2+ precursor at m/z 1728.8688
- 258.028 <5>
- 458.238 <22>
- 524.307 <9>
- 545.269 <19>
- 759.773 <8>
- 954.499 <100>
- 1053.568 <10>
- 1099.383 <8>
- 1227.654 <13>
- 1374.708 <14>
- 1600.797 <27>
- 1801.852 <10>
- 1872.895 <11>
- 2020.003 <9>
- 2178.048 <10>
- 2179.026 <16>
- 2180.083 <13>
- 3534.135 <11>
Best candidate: AATAPLLEAVDNLSAFASNPEFSSVPAQISPEGR
ID confidence: highly likely
Precursor error: +0.6 ppm | Backbone bonds with an ion: 11 of 33 | Measured neutral mass: 3455.723 Da
Labelled peaks:
- 258.028 <5> [?]
- 458.238 <22> [y4]
- 524.307 <9> [int. PLLEA]
- 545.269 <19> [y5]
- 759.773 <8> [?]
- 954.499 <100> [y9]
- 1053.568 <10> [y10]
- 1099.383 <8> [?]
- 1227.654 <13> [y12]
- 1374.708 <14> [y13]
- 1600.797 <27> [y15]
- 1801.852 <10> [y17]
- 1872.895 <11> [y18]
- 2020.003 <9> [y19]
- 2178.048 <10> [y21]
- 2179.026 <16> [?]
- 2180.083 <13> [?]
- 3534.135 <11> [?]

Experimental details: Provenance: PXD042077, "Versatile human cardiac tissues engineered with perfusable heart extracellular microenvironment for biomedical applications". Sample origin: Sus scrofa domesticus. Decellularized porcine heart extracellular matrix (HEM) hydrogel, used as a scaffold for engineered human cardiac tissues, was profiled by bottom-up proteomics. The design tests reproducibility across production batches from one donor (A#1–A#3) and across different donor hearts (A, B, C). Porcine hearts decellularized and processed to ECM hydrogel; bottom-up proteomics digestion; LC-MS/MS on Q Exactive HF. Experimental condition: material: decellularized heart extracellular matrix hydrogel. The digesting enzyme was trypsin. Spectra were recorded on Q Exactive HF using HCD fragmentation.